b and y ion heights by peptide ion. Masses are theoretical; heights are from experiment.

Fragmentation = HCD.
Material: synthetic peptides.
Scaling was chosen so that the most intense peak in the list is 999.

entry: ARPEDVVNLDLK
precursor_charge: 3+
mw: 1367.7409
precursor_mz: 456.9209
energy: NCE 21
mz: [147.11,260.20,285.14,301.68,334.67,351.21,375.22,384.21,400.75,441.23,454.24,488.31,497.77,569.27,602.35,668.34,701.42,767.40,800.49,881.45]
intensity: [30,110,50,40,130,140,70,110,20,30,20,120,10,619,919,999,390,90,20,20]
assignment: ["y1","y2","b5²⁺","y5²⁺","b6²⁺","y6²⁺","y3","b7²⁺","y7²⁺","b8²⁺","b4","y4","b9²⁺","b5","y5","b6","y6","b7","y7","b8"]

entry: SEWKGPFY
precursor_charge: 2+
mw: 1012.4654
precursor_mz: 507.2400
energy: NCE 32
mz: [182.08,217.08,329.15,426.20,483.22,611.32,685.33,797.40,832.40]
intensity: [769,589,210,160,509,350,110,999,130]
assignment: ["y1","b2","y2","y3","y4","y5","b6","y6","b7"]

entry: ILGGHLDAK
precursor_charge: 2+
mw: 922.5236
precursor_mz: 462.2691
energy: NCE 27
mz: [147.11,218.15,227.18,333.18,349.19,405.73,446.26,478.28,583.32,591.36,640.34,697.36,706.39,777.43,810.45]
intensity: [80,210,160,20,90,280,30,40,30,10,40,999,190,20,280]
assignment: ["y1","y2","b2","y3","y7²⁺","y8²⁺","y4","b5","y5","b6","y6","y7","b7","b8","y8"]

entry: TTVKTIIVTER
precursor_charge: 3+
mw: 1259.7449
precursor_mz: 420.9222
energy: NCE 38
mz: [175.12,203.10,304.16,405.21,430.27,504.28,531.31,617.36,644.40,730.45,831.49]
intensity: [749,290,160,809,60,999,250,200,90,130,200]
assignment: ["y1","b2","y2","y3","b4","y4","b5","y5","b6","y6","y7"]

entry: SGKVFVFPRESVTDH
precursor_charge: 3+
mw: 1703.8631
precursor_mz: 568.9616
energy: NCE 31
mz: [145.06,156.08,271.10,273.16,372.15,372.22,470.73,471.22,519.29,544.26,558.25,593.80,617.83,618.36,667.33,716.86,765.43,775.40,780.91,940.45,1087.52,1186.59]
intensity: [30,999,180,260,60,440,70,40,80,210,30,270,20,70,969,719,30,120,20,110,60,20]
assignment: ["b2","y1","y2","b3","y3","b4","y8²⁺","y4","b5","y9²⁺","y5","y10²⁺","b11²⁺","b6","y11²⁺","y12²⁺","b7","b14²⁺","y13²⁺","y8","y9","y10"]

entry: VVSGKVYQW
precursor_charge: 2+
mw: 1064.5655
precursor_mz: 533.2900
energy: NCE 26
mz: [199.14,205.10,286.18,333.16,471.29,483.76,496.22,570.36,733.42,780.40,861.48,867.44,966.50]
intensity: [370,190,20,20,10,10,20,20,40,60,140,999,80]
assignment: ["b2","y1","b3","y2","b5","y8²⁺","y3","b6","b7","y6","b8","y7","y8"]

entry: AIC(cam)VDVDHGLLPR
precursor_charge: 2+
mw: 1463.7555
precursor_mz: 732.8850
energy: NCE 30
mz: [175.12,185.13,272.17,345.16,385.26,444.23,453.76,498.34,511.27,555.36,559.25,560.81,640.82,658.32,692.42,697.37,773.35,807.45,906.52,910.41,967.43,1021.54,1080.51,1120.61,1193.60,1280.64]
intensity: [30,140,260,420,100,40,60,30,80,240,30,100,999,20,549,110,20,370,280,20,50,809,100,400,90,420]
assignment: ["y1","b2","y2","b3","y3","b4","y8²⁺","y4","y9²⁺","y5","b5","y10²⁺","y11²⁺","b6","y6","y12²⁺","b7","y7","y8","b8","b9","y9","b10","y10","b11","y11"]